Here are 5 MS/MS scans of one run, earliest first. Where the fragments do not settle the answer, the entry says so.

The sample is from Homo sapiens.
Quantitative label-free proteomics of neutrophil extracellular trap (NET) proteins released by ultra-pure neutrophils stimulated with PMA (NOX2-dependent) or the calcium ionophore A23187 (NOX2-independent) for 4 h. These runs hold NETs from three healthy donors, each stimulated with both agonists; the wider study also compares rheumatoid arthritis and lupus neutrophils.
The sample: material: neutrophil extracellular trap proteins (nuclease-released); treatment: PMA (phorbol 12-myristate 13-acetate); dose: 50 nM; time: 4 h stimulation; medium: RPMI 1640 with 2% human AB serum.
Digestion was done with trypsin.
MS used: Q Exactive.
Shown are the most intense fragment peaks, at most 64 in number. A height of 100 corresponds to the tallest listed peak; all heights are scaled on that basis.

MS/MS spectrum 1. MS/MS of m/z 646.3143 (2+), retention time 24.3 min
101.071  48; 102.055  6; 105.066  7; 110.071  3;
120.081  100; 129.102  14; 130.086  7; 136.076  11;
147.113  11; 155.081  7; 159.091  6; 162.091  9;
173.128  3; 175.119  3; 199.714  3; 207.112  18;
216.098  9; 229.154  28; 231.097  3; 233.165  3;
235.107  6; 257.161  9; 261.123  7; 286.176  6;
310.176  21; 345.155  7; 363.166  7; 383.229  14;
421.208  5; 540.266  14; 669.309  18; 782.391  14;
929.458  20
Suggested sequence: FSQFLETEYK [secure, 99%]
Assignments: 101.071: imm(Q), 102.055: imm(E), 120.081: imm(F), 129.102: y1-H2O, 130.086: y1-NH3, 136.076: imm(Y), 147.113: y1, 207.112: a2, 216.098: int SQ, 231.097: int ET, 235.107: b2, 310.176: y2, 345.155: b3-H2O, 363.166: b3, 421.208: y3-H2O, 540.266: y4, 669.309: y5, 782.391: y6, 929.458: y7

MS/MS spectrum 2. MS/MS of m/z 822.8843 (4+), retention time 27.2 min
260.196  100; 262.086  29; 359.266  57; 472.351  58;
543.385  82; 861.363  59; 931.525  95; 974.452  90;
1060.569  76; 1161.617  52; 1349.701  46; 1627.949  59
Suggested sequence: KC[Carbamidomethyl]NQWSGLSEGSVTC[Carbamidomethyl]SSASTTEDC[Carbamidomethyl]IALVLK [probable, 90%]
Assignments: 260.196: y2, 262.086: int TC[Carbamidomethyl], 359.266: y3, 472.351: y4, 543.385: y5, 861.363: b7, 931.525: y8, 974.452: b8, 1060.569: y9, 1161.617: y10, 1349.701: y12

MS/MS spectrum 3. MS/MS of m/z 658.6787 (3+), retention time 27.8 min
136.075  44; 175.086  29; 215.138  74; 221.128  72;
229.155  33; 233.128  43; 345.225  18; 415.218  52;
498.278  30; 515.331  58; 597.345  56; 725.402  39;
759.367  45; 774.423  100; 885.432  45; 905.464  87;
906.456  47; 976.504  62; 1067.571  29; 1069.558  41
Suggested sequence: RLGNGVQC[Carbamidomethyl]LAMGW[Oxidation]GLLGR [uncertain, 50%] / RLGNGVQC[Carbamidomethyl]LAM[Oxidation]GWGLLGR [uncertain, 45%]
The fragments leave the site open.
Assignments for the first candidate: 221.128: b4++, 345.225: y3, 498.278: b5, 515.331: y5, 597.345: b6, 725.402: b7, 774.423: y7, 885.432: b8, 905.464: y8, 976.504: y9, 1069.558: b10

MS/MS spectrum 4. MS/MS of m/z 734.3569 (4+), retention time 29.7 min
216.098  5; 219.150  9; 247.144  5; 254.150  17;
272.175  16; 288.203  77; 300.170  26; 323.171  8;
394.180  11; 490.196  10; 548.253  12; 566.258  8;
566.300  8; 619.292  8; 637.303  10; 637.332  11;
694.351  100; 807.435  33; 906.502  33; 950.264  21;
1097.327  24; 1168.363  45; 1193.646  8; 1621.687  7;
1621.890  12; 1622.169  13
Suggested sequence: FVM[Oxidation]TAASC[Carbamidomethyl]FQSQNPGVSTVVLGAYDLR [probable, 90%]
Assignments: 216.098: int QS, 219.150: a2, 247.144: b2, 254.150: int PGV, 288.203: y2, 394.180: b3, 548.253: b5-H2O, 566.258: b5, 619.292: b6-H2O, 637.303: b6, 637.332: y5, 694.351: y6, 807.435: y7, 906.502: y8, 1193.646: y11

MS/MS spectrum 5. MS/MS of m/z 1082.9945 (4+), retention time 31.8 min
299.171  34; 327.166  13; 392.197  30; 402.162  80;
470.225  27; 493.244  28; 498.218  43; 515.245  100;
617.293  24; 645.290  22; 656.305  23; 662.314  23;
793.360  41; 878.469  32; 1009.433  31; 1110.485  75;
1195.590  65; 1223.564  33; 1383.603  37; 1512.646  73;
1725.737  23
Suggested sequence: DTANLFPQTSLTLHMWPDTEGTFNVEC[Carbamidomethyl]LTTDHYTGGMK [probable, 90%]
Assignments: 299.171: int ANL, 327.166: int PQT, 392.197: y4, 402.162: b4, 493.244: y5, 498.218: b5-NH3, 515.245: b5, 645.290: b6-NH3, 656.305: y6, 662.314: b6, 793.360: y7, 1009.433: y9, 1110.485: y10, 1223.564: y11, 1383.603: y12, 1512.646: y13